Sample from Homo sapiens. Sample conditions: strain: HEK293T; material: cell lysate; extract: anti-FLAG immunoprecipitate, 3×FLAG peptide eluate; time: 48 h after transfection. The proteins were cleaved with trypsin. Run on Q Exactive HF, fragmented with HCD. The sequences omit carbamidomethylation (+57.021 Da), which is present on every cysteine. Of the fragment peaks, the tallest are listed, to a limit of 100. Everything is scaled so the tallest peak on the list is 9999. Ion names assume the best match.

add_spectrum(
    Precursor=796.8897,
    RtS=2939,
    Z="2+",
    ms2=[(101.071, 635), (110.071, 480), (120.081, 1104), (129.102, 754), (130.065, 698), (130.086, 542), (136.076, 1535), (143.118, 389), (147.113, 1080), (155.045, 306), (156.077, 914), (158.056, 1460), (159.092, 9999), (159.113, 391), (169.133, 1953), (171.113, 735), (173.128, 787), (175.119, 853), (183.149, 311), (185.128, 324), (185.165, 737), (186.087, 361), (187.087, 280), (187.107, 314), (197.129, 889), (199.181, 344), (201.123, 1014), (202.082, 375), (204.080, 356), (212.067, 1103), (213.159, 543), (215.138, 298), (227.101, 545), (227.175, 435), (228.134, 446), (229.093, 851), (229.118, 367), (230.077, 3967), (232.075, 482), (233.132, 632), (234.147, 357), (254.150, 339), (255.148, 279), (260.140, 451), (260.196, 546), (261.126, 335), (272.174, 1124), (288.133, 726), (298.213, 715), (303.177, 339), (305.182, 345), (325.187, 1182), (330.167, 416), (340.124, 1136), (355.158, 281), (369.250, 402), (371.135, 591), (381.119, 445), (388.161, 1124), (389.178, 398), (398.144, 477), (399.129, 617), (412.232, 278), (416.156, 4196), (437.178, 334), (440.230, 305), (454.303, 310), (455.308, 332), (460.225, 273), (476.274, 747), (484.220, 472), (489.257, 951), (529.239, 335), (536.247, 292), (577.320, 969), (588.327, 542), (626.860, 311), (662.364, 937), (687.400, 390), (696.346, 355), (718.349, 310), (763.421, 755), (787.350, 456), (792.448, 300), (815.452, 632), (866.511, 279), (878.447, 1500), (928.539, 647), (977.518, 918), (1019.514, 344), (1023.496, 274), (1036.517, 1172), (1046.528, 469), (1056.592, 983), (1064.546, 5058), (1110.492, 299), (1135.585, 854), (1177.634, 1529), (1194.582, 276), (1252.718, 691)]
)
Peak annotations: {"y(1)-H2O+": 129.102, "y(1)-NH3+": 130.086, "y(1)+": 147.113, "immonium W": 159.092, "int SV-CO": 159.113, "int IS-CO": 173.128, "int SV": 187.107, "int IS": 201.123, "a(2)+": 202.082, "b(2)-H2O+": 212.067, "b(2)+": 230.077, "y(2)+": 260.196, "int SEI": 330.167, "a(3)+": 388.161, "b(3)-H2O+": 398.144, "b(3)-NH3+": 399.129, "b(3)+": 416.156, "y(4)+": 476.274, "y(9)++": 489.257, "b(4)+": 529.239, "y(5)+": 577.320, "y(7)+": 763.421, "y(8)+": 878.447, "y(9)+": 977.518, "y(10)-H2O+": 1046.528, "y(10)+": 1064.546, "y(11)+": 1177.634}
Shortlist:
- DNWISVDSVTSEIK (confidence 0.90)
Mods: none
Elemental formula: C69H109N17O26
Calculated monoisotopic mass: 1591.7730 Da
Cleavages seen: 10 of 13
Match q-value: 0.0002
Protein's organism: Homo sapiens
Precursor neutral mass: 1591.765 Da
Residues whose order the peaks leave open: D1-N2, S8-V9, S11-E12